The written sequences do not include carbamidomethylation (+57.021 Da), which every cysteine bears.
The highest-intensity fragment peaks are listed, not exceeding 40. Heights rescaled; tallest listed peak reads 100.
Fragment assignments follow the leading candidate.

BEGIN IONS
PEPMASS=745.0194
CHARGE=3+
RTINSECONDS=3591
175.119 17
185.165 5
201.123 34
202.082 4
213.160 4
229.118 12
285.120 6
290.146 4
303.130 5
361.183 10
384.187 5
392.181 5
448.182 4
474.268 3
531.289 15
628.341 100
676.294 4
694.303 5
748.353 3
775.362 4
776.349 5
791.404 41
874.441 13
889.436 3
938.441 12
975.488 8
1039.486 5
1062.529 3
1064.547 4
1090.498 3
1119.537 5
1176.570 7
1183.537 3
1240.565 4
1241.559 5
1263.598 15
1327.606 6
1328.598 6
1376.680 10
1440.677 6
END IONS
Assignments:
y1: 175.119
y2: 290.146
y3: 361.183
y4: 474.268
y5: 531.289
y6: 628.341
y7: 791.404
y8: 938.441
y9: 1039.486
y11: 1183.537
y12: 1240.565
y13: 1327.606
y14: 1440.677
b2: 229.118
b3: 392.181
b6: 694.303
y8-CH4SO: 874.441
y9-CH4SO: 975.488
y11-CH4SO: 1119.537
y12-CH4SO: 1176.570
y13-CH4SO: 1263.598
y14-CH4SO: 1376.680
b6-H2O: 676.294
b7-H2O: 775.362
b7-NH3: 776.349
b8-NH3: 889.436
b11-NH3: 1090.498
a2: 201.123
internal-VL-CO: 185.165
internal-SN: 202.082
internal-VL: 213.160
internal-SNT-H2O: 285.120
internal-SNT: 303.130
y12 isotope: 1241.559
y13 isotope: 1328.598
ID: DLYSNTVLSGGSTM(+15.99)YPGIADR
Confidence: 0.99
Lower-ranked matches: n/a
Mods: oxidation on M14 | Formula: C95H149N25O35S | Mass error: -0.2 ppm | Explained intensity: 95% | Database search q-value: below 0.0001

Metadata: Organism(s): Schistosoma mansoni. Sample conditions: material: esophageal fragment; time: adult, 45 days after mouse infection. The digesting enzyme was trypsin.